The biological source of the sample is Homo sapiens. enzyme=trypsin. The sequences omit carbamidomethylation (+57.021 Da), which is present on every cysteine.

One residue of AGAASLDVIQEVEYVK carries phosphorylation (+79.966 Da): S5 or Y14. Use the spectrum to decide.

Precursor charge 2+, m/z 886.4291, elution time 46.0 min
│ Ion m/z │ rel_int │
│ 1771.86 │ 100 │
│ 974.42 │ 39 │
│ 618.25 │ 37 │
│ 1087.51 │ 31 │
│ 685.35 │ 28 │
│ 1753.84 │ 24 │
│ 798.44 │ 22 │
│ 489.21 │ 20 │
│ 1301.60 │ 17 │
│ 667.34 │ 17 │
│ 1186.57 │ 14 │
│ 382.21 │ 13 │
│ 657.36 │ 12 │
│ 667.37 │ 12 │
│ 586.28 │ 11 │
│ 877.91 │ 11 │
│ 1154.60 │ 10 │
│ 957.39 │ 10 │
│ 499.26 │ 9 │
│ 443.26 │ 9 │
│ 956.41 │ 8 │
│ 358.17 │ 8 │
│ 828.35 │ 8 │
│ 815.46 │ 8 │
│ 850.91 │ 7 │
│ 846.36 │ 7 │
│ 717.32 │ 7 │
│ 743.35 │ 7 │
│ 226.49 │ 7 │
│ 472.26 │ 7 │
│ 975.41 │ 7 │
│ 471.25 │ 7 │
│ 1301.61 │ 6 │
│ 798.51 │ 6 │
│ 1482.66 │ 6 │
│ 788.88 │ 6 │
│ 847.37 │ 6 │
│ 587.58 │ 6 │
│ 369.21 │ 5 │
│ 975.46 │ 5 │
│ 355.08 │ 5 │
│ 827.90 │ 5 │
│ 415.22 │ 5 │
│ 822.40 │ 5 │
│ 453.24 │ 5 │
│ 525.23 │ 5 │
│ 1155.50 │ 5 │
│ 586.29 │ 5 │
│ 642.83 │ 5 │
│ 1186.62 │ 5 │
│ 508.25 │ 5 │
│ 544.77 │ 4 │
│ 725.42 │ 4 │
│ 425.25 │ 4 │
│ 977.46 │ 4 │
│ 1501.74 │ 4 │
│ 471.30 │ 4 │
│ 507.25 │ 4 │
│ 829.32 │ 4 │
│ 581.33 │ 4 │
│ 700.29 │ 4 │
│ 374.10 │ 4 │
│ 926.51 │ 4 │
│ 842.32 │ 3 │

Y14 is the modified position, so the peptide reads AGAASLDVIQEVEY(ph)VK. A fit to y4 at 618.25, y7 at 974.42 and y8 at 1087.51 is obtained with Y14 and not with S5.

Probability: 0.99
Fragment ions:
precursor: 1771.86
y7: 974.42
y4: 618.25
y8: 1087.51
b8: 685.35
b9: 798.44
y3: 489.21
b8-H2O: 667.34
y9: 1186.57
a8: 657.36
b7: 586.28
precursor-NH3++: 877.91
b12: 1154.60
y7-NH3: 957.39
y7-H2O: 956.41
b5: 358.17
y6-H2O: 828.35
y15++: 850.91
y6: 846.36
y5: 717.32
b6: 471.25
y10: 1301.61
int. SLDV: 415.22
y14++: 822.40
b6-H2O: 453.24
y12: 1501.74
y5-NH3: 700.29